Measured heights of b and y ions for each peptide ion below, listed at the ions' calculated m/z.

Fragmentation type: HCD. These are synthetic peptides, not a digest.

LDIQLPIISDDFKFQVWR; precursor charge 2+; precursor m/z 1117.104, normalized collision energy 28
175.119   6 = y1+
229.118   8 = b2+
342.202   19 = b3+
361.198   10 = y2+
460.267   6 = y3+
470.261   92 = b4+
583.345   60 = b5+
588.325   9 = y4+
680.398   9 = b6+
720.867   5 = y11++
735.394   11 = y5+
793.482   12 = b7+
825.936   100 = y13++
863.489   6 = y6+
882.478   39 = y14++
906.566   10 = b8+
946.507   12 = y15++
1003.049   39 = y16++
1010.557   15 = y7+
1060.562   3 = y17++
1125.584   11 = y8+
1223.652   3 = b11+
1240.611   8 = y9+
1327.643   36 = y10+
1440.727   14 = y11+
1553.811   4 = y12+
1645.884   2 = b14+
1650.864   67 = y13+
1763.948   3 = y14+

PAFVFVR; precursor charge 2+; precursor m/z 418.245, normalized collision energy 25
169.097   46 = b2+
175.119   6 = y1+
274.187   3 = y2+
316.166   14 = b3+
415.234   4 = b4+
421.256   23 = y3+
520.324   29 = y4+
562.302   1 = b5+
667.393   100 = y5+
738.430   69 = y6+

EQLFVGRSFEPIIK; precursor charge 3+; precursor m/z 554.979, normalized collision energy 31
147.113   18 = y1+
258.108   13 = b2+
260.197   21 = y2+
371.193   2 = b3+
470.334   15 = y4+
495.293   1 = y8++
523.803   77 = y9++
573.338   89 = y10++
646.872   100 = y11++
703.414   83 = y12++
767.443   2 = y13++
833.477   2 = y7+

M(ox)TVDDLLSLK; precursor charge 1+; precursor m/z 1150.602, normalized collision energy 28
249.090   11 = b2+
347.229   59 = y3+
348.159   12 = b3+
460.313   85 = y4+
573.397   100 = y5+
578.213   44 = b5+
688.424   77 = y6+
691.297   65 = b6+
803.451   53 = y7+
804.381   48 = b7+
891.413   40 = b8+
902.519   14 = y8+
1004.497   14 = b9+

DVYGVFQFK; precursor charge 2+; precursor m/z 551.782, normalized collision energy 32
147.113   18 = y1+
215.103   33 = b2+
294.181   25 = y2+
378.166   5 = b3+
422.240   8 = y3+
435.187   8 = b4+
444.734   9 = y7++
569.308   48 = y4+
668.377   26 = y5+
725.398   95 = y6+
888.461   100 = y7+

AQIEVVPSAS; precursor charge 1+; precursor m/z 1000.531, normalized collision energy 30
177.087   1 = y2+
200.103   44 = b2+
264.119   4 = y3+
313.187   36 = b3+
361.172   80 = y4+
442.230   66 = b4+
460.240   23 = y5+
541.298   100 = b5+
640.366   22 = b6+